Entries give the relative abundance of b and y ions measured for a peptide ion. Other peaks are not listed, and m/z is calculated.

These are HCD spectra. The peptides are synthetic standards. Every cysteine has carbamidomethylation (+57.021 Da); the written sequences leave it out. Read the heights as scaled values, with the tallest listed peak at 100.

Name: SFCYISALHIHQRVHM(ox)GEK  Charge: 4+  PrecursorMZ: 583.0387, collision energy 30
147.113 7 y_1
235.108 24 b_2
395.138 14 b_3
463.239 2 y_11 3+
480.212 3 y_4
524.612 5 y_13 3+
553.623 29 y_14 3+
569.283 13 y_9 2+
591.318 29 y_15 3+
625.825 13 y_10 2+
645.672 23 y_16 3+
694.354 31 y_11 2+
699.016 37 y_17 3+
750.896 14 y_12 2+
786.415 21 y_13 2+
829.931 100 y_14 2+
886.473 59 y_15 2+
968.005 8 y_16 2+
1137.558 3 y_9

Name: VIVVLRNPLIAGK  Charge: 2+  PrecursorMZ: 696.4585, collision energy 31
147.113 34 y_1
204.134 65 y_2
213.160 49 b_2
275.171 100 y_3
312.228 31 b_3
388.255 31 y_4
397.766 12 b_7 2+
411.297 9 b_4
446.292 21 b_8 2+
491.314 3 y_9 2+
501.340 3 y_5
502.834 13 b_9 2+
524.381 2 b_5
540.848 12 y_10 2+
559.376 6 b_10 2+
590.382 35 y_11 2+
598.392 11 y_6
646.924 19 y_12 2+
680.482 11 b_6
712.435 8 y_7
794.525 33 b_7
868.536 12 y_8
891.577 3 b_8
981.620 16 y_9
1004.661 52 b_9
1080.689 20 y_10
1117.746 63 b_10
1179.757 30 y_11
1188.783 40 b_11
1245.804 16 b_12

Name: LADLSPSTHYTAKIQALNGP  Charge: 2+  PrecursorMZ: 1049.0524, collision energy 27
287.135 41 y_3
300.155 69 b_3
500.271 47 b_5
599.315 21 y_6
785.404 24 b_8
799.420 100 y_15 2+
813.928 23 b_15 2+
840.494 24 y_8
842.936 46 y_16 2+
849.446 51 b_16 2+
899.478 60 y_17 2+
905.989 93 b_17 2+
963.010 98 b_18 2+
991.521 64 b_19 2+
1085.526 31 b_10
1175.642 24 y_11
1186.574 21 b_11
1257.611 27 b_12
1312.701 32 y_12
1498.790 28 b_14
1597.833 55 y_15

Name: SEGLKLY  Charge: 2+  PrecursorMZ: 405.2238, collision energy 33
182.081 57 y_1
217.082 100 b_2
274.103 30 b_3
295.165 18 y_2
387.187 7 b_4
423.260 70 y_3
515.282 2 b_5
536.344 7 y_4
593.366 48 y_5
628.366 12 b_6
722.408 5 y_6

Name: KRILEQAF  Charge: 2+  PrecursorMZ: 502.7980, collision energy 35
166.086 100 y_1
237.123 33 y_2
285.203 8 b_2
320.711 9 b_5 2+
365.182 2 y_3
384.740 22 b_6 2+
420.259 14 b_7 2+
511.371 11 b_4
640.414 24 b_5
768.473 27 b_6
839.510 14 b_7
876.494 1 y_7

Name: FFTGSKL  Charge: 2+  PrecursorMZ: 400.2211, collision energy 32
132.102 9 y_1
260.197 53 y_2
295.144 18 b_2
347.229 21 y_3
404.250 35 y_4
505.298 100 y_5
652.366 30 y_6
668.340 3 b_6

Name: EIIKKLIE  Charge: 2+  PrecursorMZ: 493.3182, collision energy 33
148.060 60 y_1
243.134 35 b_2
261.145 28 y_2
356.218 4 b_3
372.255 22 y_6 2+
374.229 2 y_3
419.792 7 b_7 2+
428.797 15 y_7 2+
484.313 100 b_4
502.324 31 y_4
612.408 13 b_5
630.419 54 y_5
725.492 22 b_6
743.503 50 y_6
838.576 5 b_7
856.587 2 y_7

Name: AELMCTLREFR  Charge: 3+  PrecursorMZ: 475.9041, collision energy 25
201.087 17 b_2
314.171 2 b_3
322.187 4 y_2
411.235 2 y_6 2+
491.250 12 y_7 2+
556.771 32 y_8 2+
613.313 100 y_9 2+
677.834 12 y_10 2+

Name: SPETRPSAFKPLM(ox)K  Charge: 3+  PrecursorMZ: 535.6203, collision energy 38
147.113 64 y_1
185.092 57 b_2
252.646 9 y_4 2+
286.145 5 b_5 2+
294.148 65 y_2
314.135 9 b_3
316.694 3 y_5 2+
334.672 7 b_6 2+
390.228 3 y_6 2+
407.232 16 y_3
504.285 100 y_4
517.789 4 y_9 2+
551.288 4 b_10 2+
571.283 18 b_5
595.839 7 y_10 2+
599.814 7 b_11 2+
632.380 14 y_5
646.363 54 y_11 2+
668.336 7 b_6
710.884 73 y_12 2+
759.411 18 y_13 2+
779.448 5 y_6
826.405 14 b_8
850.486 3 y_7
973.474 15 b_9
1034.570 7 y_9
1101.569 7 b_10

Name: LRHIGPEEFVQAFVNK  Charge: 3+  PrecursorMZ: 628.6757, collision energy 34
147.113 67 y_1
204.129 9 b_3 2+
261.156 57 y_2
270.192 8 b_2
289.182 7 b_5 2+
360.224 18 y_3
402.230 40 b_7 2+
407.251 30 b_3
466.751 100 b_8 2+
507.293 25 y_4
520.335 28 b_4
540.285 42 b_9 2+
577.357 46 b_5
578.330 45 y_5
589.819 11 b_10 2+
653.849 30 b_11 2+
689.367 51 b_12 2+
706.388 49 y_6
739.388 9 y_13 2+
762.902 11 b_13 2+
803.452 21 b_7
805.457 40 y_7
869.457 17 b_15 2+
932.495 37 b_8
952.525 8 y_8
1079.563 20 b_9
1081.568 12 y_9
1178.632 14 b_10

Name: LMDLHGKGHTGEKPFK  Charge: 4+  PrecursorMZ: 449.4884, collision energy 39
147.113 81 y_1
245.132 36 b_2
294.181 36 y_2
315.171 5 y_8 3+
353.200 6 y_6 2+
360.159 7 b_3
391.234 100 y_3
403.724 6 y_7 2+
441.570 25 y_12 3+
472.253 5 y_8 2+
495.253 4 b_9 2+
500.764 5 y_9 2+
517.607 4 y_14 3+
519.329 20 y_4
564.812 4 y_10 2+
593.322 28 y_11 2+
610.302 14 b_5
648.372 7 y_5
661.852 22 y_12 2+
667.323 14 b_6
702.856 3 b_13 2+
705.393 28 y_6
718.394 4 y_13 2+
775.907 5 y_14 2+
795.418 19 b_7
806.441 27 y_7
943.500 5 y_8
1000.521 10 y_9
1185.637 8 y_11

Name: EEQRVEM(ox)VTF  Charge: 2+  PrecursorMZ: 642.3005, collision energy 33
166.086 79 y_1
267.134 100 y_2
366.202 3 y_3
386.185 15 b_6 2+
459.703 39 b_7 2+
543.252 18 b_4
559.761 23 b_9 2+
642.321 67 b_5
771.363 62 b_6
918.399 93 b_7
1017.467 47 b_8
1025.508 4 y_8
1118.515 11 b_9

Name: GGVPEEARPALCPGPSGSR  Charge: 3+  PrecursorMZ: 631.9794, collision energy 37
115.050 2 b_2
175.119 10 y_1
214.119 6 b_3
252.132 10 y_5 2+
280.643 1 y_6 2+
319.172 3 y_3
329.169 19 y_7 2+
406.204 5 y_4
409.185 4 y_8 2+
501.245 1 y_10 2+
503.257 24 y_5
549.772 2 y_11 2+
560.279 26 y_6
619.303 2 b_12 2+
627.822 4 y_12 2+
657.331 83 y_7
663.341 34 y_13 2+
727.862 48 y_14 2+
792.383 54 y_15 2+
796.395 1 b_8
817.362 10 y_8
840.910 100 y_16 2+
930.446 3 y_9
1001.483 1 y_10
1098.536 20 y_11